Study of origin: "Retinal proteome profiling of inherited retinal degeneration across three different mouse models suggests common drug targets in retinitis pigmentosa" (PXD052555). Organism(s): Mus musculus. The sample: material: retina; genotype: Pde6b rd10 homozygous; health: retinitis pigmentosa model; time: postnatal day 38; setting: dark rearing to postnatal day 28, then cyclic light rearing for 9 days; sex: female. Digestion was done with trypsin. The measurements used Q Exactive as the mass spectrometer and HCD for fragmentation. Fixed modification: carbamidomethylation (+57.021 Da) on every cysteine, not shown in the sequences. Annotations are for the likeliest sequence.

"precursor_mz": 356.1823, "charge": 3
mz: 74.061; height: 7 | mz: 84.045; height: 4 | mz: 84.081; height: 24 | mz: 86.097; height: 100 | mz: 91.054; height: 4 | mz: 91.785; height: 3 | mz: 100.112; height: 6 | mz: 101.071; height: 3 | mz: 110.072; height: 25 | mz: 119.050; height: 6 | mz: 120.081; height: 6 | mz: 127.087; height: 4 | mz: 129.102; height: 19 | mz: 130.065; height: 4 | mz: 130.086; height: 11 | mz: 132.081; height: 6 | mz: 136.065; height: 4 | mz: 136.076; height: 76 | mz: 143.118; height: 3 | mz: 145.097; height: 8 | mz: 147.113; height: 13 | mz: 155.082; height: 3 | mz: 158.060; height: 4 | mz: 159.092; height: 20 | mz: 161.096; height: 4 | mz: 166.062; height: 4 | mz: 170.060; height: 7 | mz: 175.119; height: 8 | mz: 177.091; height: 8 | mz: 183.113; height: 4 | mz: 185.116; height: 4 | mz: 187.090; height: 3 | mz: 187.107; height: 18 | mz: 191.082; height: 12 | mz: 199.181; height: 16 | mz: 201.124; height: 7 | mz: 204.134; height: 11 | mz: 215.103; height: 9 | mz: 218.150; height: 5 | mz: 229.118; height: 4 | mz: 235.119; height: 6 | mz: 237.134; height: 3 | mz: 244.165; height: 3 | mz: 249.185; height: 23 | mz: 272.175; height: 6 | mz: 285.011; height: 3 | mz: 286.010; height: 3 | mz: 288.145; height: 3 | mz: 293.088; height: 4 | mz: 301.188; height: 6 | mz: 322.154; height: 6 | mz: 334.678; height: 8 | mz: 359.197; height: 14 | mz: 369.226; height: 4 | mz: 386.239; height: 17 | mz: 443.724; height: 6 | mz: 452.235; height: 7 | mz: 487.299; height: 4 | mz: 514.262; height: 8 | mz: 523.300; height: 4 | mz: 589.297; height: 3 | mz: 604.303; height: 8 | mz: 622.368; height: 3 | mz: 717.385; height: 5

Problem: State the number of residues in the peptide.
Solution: Length: 8 residues.

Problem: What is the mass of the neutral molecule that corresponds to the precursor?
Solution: Take the m/z, subtract 1.00728, multiply what remains by 3, and you get 1065.525 Da.

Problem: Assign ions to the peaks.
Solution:
147.113 y1
74.061 y1 2+
204.134 y2
604.303 y5
717.385 y6
359.197 y6 2+
452.235 y7 2+
129.102 y1-H2O
130.086 y1-NH3
187.107 y2-NH3
443.724 y7-NH3 2+
322.154 a2
514.262 int. LERD
84.045 immonium E-H2O
84.081 immonium K-NH3
86.097 immonium L/I
136.076 immonium Y
159.092 immonium W

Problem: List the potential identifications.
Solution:
- YWLERDGK (99%)

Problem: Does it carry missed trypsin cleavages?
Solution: Cleavage was missed after R5, for a total of 1.

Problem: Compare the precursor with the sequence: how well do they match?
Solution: The calculated m/z is 356.1821, so the error is +0.7 ppm.